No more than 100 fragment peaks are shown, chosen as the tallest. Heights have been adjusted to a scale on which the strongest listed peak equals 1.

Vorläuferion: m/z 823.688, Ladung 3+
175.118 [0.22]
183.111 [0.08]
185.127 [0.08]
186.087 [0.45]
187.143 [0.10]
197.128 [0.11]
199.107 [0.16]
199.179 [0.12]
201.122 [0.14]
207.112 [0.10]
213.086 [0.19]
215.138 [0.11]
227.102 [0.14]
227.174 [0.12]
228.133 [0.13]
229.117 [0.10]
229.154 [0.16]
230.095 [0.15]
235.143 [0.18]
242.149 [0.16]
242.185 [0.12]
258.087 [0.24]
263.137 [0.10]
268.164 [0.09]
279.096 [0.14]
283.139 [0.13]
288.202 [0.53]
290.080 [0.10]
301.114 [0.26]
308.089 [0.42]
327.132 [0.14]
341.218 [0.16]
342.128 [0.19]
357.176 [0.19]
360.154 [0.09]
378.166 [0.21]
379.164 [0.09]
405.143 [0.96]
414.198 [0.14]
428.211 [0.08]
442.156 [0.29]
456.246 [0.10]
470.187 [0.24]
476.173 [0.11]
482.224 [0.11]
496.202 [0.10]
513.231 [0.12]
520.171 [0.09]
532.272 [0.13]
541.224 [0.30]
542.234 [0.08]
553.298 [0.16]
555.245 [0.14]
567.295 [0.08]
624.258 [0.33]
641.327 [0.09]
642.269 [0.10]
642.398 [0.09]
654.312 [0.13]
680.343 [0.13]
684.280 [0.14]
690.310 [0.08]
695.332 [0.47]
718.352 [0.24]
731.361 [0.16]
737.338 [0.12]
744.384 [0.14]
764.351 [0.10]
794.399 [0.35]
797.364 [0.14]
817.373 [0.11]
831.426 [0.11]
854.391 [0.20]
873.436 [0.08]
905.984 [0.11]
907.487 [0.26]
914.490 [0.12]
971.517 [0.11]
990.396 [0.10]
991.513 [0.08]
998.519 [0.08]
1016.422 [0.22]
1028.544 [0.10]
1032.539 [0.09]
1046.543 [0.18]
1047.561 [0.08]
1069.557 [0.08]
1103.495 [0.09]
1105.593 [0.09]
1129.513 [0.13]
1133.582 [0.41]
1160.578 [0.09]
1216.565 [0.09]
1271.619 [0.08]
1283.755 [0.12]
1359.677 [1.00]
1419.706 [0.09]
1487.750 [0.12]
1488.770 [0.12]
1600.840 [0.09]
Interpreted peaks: y2 = 308.089 | y3 = 405.143 | y4 = 520.171 | b2 = 263.137 | b3 = 378.166 | b4 = 541.224 | b6 = 817.373 | y2-H2O = 290.080 | b3-H2O = 360.154 | a2 = 235.143 | a4 = 513.231
Proposed sequence: VYDYYLPDEQATIQYSDPC(cam)E [0.90]
Bonds covered: 7 of 19 | Stretches of unproven order: V1-Y2, Y5-L6, P7-S16, C19-E20

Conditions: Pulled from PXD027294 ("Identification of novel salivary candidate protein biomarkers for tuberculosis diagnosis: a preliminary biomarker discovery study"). Species of origin: Homo sapiens. Saliva from people presenting with symptoms suggestive of tuberculosis was profiled by label-free shotgun proteomics to find candidate diagnostic protein biomarkers. Eleven confirmed TB cases were age-matched with eleven patients with other respiratory diseases, and pooled TB and non-TB samples were also run. Sample details: material: saliva. Enzymatic digestion was performed using trypsin. Mass spectrometer: Q Exactive. Fragmentation method: HCD.